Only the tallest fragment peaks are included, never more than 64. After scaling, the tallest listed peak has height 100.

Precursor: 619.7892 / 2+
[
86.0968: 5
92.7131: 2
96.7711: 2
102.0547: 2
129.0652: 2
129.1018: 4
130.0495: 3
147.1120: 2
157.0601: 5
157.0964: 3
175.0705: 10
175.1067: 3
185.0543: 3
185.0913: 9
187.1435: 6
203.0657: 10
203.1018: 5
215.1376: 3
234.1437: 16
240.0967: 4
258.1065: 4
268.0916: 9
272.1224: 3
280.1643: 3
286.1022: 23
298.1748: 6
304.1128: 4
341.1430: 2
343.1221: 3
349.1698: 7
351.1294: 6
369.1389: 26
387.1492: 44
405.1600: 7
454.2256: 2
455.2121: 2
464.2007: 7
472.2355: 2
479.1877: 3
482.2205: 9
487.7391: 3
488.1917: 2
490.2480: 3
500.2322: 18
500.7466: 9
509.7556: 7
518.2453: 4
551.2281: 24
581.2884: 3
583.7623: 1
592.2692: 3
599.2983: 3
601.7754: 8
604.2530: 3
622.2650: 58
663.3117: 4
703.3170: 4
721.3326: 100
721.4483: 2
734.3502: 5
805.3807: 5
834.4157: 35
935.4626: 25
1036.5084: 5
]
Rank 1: DSTTIVASDDSK
Conf.: 99%
Modifications: none
Chemical formula: C49H83N13O24
Monoisotopic mass: 1237.5674 Da
Precursor error: -2.9 ppm
Explained intensity: 75%
Precursor neutral mass: 1237.564 Da
Labelled peaks: {"Imm-L/I": 86.0968, "y1-H2O": 129.1018, "y1": 147.1120, "a2": 175.0705, "TT-CO internal": 175.1067, "b2-H2O": 185.0543, "TT-H2O internal": 185.0913, "TI-CO internal": 187.1435, "b2": 203.0657, "TT internal": 203.1018, "TI internal": 215.1376, "y2": 234.1437, "b3-H2O": 286.1022, "b3": 304.1128, "y3": 349.1698, "b4-H2O": 387.1492, "b4": 405.1600, "y4": 464.2007, "a5": 490.2480, "b5-H2O": 500.2322, "y10-H2O^2+": 509.7556, "b5": 518.2453, "y5": 551.2281, "b6-H2O": 599.2983, "y6-H2O": 604.2530, "y6": 622.2650, "y7-H2O": 703.3170, "y7": 721.3326, "y8": 834.4157, "y9": 935.4626, "y10": 1036.5084}

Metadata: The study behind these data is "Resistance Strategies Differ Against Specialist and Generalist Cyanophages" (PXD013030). The sample: organism: Synechococcus; treatment: cyanophage infection. The proteins had been digested by trypsin. Instrument and fragmentation method: Q Exactive, HCD.